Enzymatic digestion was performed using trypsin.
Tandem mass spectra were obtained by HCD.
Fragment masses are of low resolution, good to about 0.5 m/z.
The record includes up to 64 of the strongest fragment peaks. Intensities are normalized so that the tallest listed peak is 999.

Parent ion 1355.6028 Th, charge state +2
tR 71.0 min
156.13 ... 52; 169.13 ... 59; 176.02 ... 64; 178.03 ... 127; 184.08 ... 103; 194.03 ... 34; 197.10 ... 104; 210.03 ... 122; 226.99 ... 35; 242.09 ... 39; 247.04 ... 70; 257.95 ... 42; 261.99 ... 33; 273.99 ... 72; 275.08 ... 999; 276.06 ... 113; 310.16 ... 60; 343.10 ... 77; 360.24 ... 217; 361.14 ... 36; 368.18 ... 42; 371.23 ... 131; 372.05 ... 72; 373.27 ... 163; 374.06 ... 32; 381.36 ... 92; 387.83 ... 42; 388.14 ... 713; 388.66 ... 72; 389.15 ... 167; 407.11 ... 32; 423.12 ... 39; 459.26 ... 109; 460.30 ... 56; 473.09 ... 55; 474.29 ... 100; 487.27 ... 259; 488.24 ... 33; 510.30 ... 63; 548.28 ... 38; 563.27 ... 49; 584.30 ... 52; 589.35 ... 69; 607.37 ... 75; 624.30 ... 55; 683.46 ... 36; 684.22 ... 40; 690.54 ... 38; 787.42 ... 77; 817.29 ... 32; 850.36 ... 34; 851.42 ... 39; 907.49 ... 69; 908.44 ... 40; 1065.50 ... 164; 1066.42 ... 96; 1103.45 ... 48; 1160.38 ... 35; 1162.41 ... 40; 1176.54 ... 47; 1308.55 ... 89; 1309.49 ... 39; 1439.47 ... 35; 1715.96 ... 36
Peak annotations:
y3: 373.27
y4: 474.29
y5: 589.35
y6: 690.54
y7: 850.36
y8: 907.49
y10: 1065.50
y12: 1308.55
b2: 275.08
b3: 388.14
b4: 487.27
b5: 584.30
b6: 683.46
y11-H2O: 1176.54
b3-NH3: 371.23
a2: 247.04
a3: 360.24
a4: 459.26
b4 isotope: 488.24
y8 isotope: 908.44
y10 isotope: 1066.42
y12 isotope: 1309.49
Peptide call: [+57.0215]-C[+57.0215]GLVPVLAENYENEGTGC[+57.0215]TDTPEK
P(correct): 75%
Also possible: anything else (prob. 25%)
Observed mass: 2709.191 Da